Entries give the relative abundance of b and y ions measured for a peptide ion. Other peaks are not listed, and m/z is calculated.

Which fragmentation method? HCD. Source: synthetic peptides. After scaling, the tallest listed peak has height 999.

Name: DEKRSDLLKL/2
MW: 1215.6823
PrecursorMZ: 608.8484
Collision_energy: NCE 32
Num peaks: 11
132.102 30 y1
260.197 350 y2
366.170 40 b6++
422.712 40 b7++
479.254 50 b8++
486.814 60 y8++
543.301 380 b9++
551.335 80 y9++
731.332 280 b6
844.416 330 b7
957.500 999 b8

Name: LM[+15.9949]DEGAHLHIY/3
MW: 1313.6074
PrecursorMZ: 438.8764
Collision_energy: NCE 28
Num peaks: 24
182.081 659 y1
261.127 110 b2
295.165 370 y2
341.687 80 y5++
376.154 90 b3
385.661 50 b7++
405.716 180 y7++
432.224 150 y3
442.203 30 b8++
470.238 160 y8++
505.196 30 b4
510.732 999 b9++
527.751 559 y9++
545.308 140 y4
567.274 90 b10++
601.269 879 y10++
682.367 140 y5
753.404 50 y6
770.314 120 b7
810.426 210 y7
883.398 170 b8
939.468 90 y8
1020.457 110 b9
1054.495 30 y9

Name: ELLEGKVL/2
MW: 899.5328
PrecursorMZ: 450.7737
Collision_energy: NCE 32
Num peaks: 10
132.102 292 y1
231.170 157 y2
243.134 999 b2
329.710 123 y6++
356.218 67 b3
359.265 157 y3
416.287 977 y4
545.329 819 y5
658.413 539 y6
769.445 67 b7

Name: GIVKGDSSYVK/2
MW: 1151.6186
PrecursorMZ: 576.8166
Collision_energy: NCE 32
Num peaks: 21
147.113 420 y1
171.113 420 b2
246.181 210 y2
270.181 110 b3
398.276 10 b4
409.245 40 y3
442.230 509 y8++
455.298 30 b5
491.764 410 y9++
496.277 30 y4
548.306 30 y10++
570.325 70 b6
583.309 190 y5
657.357 20 b7
698.336 80 y6
744.389 130 b8
755.357 999 y7
883.452 549 y8
907.452 190 b9
982.520 230 y9
1006.520 80 b10

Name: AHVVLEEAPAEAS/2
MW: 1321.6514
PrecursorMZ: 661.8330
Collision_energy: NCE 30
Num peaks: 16
106.050 90 y1
177.087 150 y2
209.103 160 b2
308.172 250 b3
407.240 220 b4
425.227 120 b8++
473.753 190 b9++
509.272 120 b10++
520.324 170 b5
545.257 80 y6
573.793 140 b11++
649.367 140 b6
778.409 390 b7
849.446 999 b8
1017.536 170 b10
1146.579 110 b11

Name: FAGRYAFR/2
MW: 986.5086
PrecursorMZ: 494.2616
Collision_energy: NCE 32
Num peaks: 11
175.119 999 y1
219.113 200 b2
322.187 40 y2
385.209 50 y6++
393.224 50 y3
420.727 100 y7++
432.235 60 b4
556.288 300 y4
595.299 30 b5
666.336 150 b6
813.404 230 b7

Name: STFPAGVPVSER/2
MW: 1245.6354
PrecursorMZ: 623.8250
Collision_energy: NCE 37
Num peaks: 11
175.119 130 y1
189.087 70 b2
391.194 30 y3
456.251 80 y9++
490.262 20 y4
587.315 999 y5
686.383 60 y6
743.405 400 y7
814.442 400 y8
911.495 829 y9
1058.563 40 y10

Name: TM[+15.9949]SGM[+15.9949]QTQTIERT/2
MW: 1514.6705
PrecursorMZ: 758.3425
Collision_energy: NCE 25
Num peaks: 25
249.090 879 b2
276.167 370 y2
336.122 240 b3
393.144 90 b4
405.209 729 y3
518.293 330 y4
540.179 150 b5
562.274 20 y9++
590.785 10 y10++
619.341 529 y5
634.301 230 y11++
668.238 160 b6
698.813 619 b12++
707.819 200 y12++
747.400 420 y6
769.286 110 b7
848.447 430 y7
897.344 130 b8
976.506 320 y8
998.392 80 b9
1111.476 120 b10
1123.541 140 y9
1180.563 270 y10
1240.518 80 b11
1267.595 999 y11

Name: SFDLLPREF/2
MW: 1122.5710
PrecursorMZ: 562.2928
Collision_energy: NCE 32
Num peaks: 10
166.086 40 y1
235.108 210 b2
350.135 599 b3
451.230 40 y3
463.219 70 b4
548.283 999 y4
576.303 20 b5
661.367 390 y5
774.451 340 y6
889.478 759 y7

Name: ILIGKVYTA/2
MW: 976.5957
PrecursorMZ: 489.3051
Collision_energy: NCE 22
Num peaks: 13
191.103 50 y2
227.175 579 b2
340.259 50 b3
376.221 70 y7++
432.763 40 y8++
444.781 30 b8++
581.329 20 y5
624.444 10 b6
638.351 280 y6
751.435 999 y7
787.508 50 b7
864.519 110 y8
888.555 30 b8